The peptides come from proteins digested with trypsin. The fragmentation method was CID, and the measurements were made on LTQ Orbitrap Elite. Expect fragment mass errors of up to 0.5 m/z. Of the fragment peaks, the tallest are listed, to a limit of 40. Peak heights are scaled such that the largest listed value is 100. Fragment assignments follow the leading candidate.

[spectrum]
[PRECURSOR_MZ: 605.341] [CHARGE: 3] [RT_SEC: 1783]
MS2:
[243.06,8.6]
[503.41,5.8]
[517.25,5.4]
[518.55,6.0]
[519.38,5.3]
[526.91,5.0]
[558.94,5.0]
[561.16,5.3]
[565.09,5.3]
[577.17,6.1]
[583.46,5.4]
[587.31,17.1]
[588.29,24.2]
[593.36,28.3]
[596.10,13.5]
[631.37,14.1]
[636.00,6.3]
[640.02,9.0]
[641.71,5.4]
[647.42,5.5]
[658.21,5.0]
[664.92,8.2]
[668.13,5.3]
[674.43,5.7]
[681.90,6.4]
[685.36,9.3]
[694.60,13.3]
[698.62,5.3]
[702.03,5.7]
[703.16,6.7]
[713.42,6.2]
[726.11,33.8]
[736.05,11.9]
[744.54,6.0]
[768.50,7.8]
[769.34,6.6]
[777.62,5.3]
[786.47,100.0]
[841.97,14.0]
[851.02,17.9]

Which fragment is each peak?
517.25: y4
631.37: y5 +N
744.54: y6 +I
636.00: y11(2+)
685.36: y12(2+) +V
736.05: y13(2+) +T
786.47: y14(2+) +T
851.02: y15(2+) +E
243.06: b2 +IE
713.42: b13(2+)
841.97: y15-H2O(2+)

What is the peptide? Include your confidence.
IETTVRAEGLINQLEK
Confidence: high, 99%

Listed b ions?
b2 and b13.

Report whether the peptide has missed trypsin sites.
The chain stayed uncut after R6, which makes 1.

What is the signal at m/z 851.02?
The peak at m/z 851.02 is the ion y15(2+), which here means the last 15 residues (ETTVRAEGLINQLEK), charge 2+.